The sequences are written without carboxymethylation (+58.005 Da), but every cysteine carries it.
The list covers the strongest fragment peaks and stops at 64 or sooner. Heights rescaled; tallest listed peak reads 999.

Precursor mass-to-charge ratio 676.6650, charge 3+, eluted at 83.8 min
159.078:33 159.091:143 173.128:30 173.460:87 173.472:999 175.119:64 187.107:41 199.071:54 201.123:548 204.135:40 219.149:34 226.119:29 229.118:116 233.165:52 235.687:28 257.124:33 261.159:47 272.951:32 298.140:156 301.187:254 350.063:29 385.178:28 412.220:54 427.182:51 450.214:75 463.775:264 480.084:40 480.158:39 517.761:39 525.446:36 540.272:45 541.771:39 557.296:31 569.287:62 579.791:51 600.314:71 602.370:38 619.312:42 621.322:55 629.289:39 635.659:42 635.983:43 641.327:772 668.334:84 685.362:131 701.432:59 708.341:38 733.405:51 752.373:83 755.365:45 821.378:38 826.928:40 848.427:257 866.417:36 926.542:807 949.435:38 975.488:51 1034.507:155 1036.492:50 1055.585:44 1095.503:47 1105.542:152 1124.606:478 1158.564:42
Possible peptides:
1) ASQSISSYLGWYQQQPGK (prob. 90%)
PTMs: none | Calculated monoisotopic mass: 2026.9749 Da | Precursor mass error: -0.8 ppm | Intensity explained: 17% | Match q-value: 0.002 | Precursor neutral mass: 2026.973 Da | Order not shown by the fragments: A1-S2, Q3-G10, G17-K18
Fragment assignments:
204.135,y2
301.187,y3
557.296,y5
685.362,y6
848.427,y7
1034.507,y8
517.761,y8^2
159.078,b2
187.107,y2-17
412.220,y4-17
540.272,y5-17
668.334,y6-17
159.091,W immonium

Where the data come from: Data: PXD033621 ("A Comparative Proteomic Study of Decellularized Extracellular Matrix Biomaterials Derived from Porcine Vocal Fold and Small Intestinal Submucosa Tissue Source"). The biological material was derived from Sus scrofa. Peptides were generated by digestion with trypsin. Instrument of acquisition: Orbitrap Fusion.